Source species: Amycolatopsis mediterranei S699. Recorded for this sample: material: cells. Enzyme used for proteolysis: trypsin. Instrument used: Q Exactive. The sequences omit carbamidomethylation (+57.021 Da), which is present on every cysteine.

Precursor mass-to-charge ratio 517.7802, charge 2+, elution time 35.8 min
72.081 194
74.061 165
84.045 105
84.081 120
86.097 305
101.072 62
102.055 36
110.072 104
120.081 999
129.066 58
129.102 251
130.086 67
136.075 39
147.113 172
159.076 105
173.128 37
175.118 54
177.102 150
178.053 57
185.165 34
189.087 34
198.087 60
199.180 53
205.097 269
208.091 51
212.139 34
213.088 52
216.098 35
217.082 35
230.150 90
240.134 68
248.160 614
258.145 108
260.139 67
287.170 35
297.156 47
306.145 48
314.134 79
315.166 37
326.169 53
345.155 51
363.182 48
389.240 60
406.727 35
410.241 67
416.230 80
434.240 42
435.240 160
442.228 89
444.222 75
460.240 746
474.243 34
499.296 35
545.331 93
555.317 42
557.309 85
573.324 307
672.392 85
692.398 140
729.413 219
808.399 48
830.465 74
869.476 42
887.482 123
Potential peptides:
#1 FGTGVLPDTK, 0.99
Mods: none; Elemental formula: C47H75N11O15; Theoretical neutral mass: 1033.5444 Da; Share of listed intensity explained: 79%; Protein match: Trk system potassium uptake protein TrkA (RAM_13275, A0A9R0U835); Species: Amycolatopsis mediterranei; Residues whose order the peaks leave open: P7-D8
Fragment ions: imm(V) 72.081 | imm(T) 74.061 | imm(K-NH3) 84.081 | imm(L/I) 86.097 | imm(F) 120.081 | y1-H2O 129.102 | y1-NH3 130.086 | y1 147.113 | int GT 159.076 | a2 177.102 | int DT-CO 189.087 | b2 205.097 | int PD 213.088 | int DT 217.082 | y2-H2O 230.150 | int TGV-H2O 240.134 | y2 248.160 | int TGV 258.145 | b3 306.145 | int PDT 314.134 | int GTGV 315.166 | int LPD 326.169 | b4-H2O 345.155 | y8-H2O^2+ 406.727 | y9-H2O^2+ 435.240 | y4-H2O 442.228 | b5-H2O 444.222 | y4 460.240 | y5-H2O 555.317 | b6-H2O 557.309 | y5 573.324 | y6 672.392 | y7 729.413 | y8 830.465 | y9-H2O 869.476 | y9 887.482
Likely co-fragmented peptide: AGSEFGVLEK (2+), giving b2 129.066 | b3 216.098 | y3 389.240 | y5 545.331 | y6 692.398